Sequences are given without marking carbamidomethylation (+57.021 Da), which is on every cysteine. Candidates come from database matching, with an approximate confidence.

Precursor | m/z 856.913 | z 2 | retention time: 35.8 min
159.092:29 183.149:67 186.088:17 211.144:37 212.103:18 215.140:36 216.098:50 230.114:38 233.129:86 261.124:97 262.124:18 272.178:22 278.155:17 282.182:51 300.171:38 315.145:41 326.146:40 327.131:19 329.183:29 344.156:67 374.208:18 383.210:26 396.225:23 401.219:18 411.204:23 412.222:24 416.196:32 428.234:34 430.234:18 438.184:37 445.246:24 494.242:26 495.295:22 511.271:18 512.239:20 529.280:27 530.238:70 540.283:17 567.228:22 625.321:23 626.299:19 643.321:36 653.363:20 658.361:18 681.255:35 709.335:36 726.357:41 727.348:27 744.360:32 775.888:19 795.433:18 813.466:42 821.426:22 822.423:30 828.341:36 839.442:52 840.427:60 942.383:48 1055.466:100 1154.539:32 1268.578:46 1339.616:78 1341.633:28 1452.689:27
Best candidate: YPIANVLNFNECMK (confidence 99%)
Calculated mass: 1711.8062 Da; Matched intensity: 35%; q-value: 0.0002; Precursor neutral mass: 1711.811 Da
Labelled peaks:
y2	278.155
y3	438.184
y4	567.228
y6	828.341
y7	942.383
y8	1055.466
y9	1154.539
y10	1268.578
y11	1339.616
y12	1452.689
b2	261.124
b3	374.208
b4	445.246
b6	658.361
a2	233.129
int PIA	282.182
int PIAN	396.225
int PIANV	495.295

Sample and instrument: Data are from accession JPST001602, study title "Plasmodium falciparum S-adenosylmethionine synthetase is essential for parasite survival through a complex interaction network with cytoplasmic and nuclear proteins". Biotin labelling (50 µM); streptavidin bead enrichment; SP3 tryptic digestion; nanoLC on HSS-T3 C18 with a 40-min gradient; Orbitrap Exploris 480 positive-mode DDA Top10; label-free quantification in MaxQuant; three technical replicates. Recorded for this sample: organism: Plasmodium falciparum; strain: NF54; extract: streptavidin pull-down of biotinylated proteins; method: nanoLC-MS/MS Orbitrap Exploris 480 DDA positive mode. For digestion, trypsin was used. Ion dissociation was performed by HCD.